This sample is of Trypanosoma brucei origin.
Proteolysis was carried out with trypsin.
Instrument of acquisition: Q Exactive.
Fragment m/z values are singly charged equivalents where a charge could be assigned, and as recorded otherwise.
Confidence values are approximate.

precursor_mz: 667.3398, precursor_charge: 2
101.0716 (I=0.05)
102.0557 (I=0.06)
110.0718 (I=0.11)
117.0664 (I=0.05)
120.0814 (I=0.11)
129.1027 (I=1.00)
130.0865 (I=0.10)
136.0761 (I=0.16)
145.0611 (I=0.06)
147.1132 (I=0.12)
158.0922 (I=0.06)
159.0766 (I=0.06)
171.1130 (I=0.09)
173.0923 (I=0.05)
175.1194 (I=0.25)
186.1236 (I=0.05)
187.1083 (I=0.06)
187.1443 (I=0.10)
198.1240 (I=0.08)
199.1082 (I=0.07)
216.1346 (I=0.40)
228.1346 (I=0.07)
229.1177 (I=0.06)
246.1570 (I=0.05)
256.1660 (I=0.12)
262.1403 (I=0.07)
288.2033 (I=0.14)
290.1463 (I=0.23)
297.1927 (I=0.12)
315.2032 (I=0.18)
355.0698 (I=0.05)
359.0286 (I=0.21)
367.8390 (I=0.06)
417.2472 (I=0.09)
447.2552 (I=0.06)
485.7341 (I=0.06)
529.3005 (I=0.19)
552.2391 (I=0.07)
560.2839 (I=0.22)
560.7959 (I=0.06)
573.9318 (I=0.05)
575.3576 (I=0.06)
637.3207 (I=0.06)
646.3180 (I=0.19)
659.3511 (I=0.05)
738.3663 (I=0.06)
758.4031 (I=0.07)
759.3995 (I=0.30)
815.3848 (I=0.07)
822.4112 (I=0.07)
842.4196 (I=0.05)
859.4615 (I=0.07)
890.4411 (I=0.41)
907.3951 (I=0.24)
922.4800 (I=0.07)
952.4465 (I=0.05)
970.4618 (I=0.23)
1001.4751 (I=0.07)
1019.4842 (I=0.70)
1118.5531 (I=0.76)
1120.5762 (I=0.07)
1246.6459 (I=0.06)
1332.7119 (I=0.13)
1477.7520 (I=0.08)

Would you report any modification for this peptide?
No modification to report.

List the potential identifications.
SKVEMLNDELR
How sure: 99%

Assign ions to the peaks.
immonium E = 102.0557 | y1-NH3 = 158.0922 | y1 = 175.1194 | b2-H2O = 198.1240 | b2-NH3 = 199.1082 | b2 = 216.1346 | internal LN = 228.1346 | internal VE = 229.1177 | y2 = 288.2033 | b3-H2O = 297.1927 | b3 = 315.2032 | y3 = 417.2472 | y5 = 646.3180 | y6 = 759.3995 | y7 = 890.4411 | y8-H2O = 1001.4751 | y8 = 1019.4842 | y9 = 1118.5531 | y10 = 1246.6459

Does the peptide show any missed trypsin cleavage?
1, after K2.

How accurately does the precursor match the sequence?
Calculation gives m/z 667.3427, hence an error of -4.3 ppm.

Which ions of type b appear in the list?
b2 and b3.

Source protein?
t-SNARE coiled-coil homology domain-containing protein (Tb08.29O4.570, Q57VM3), residues 51 to 61.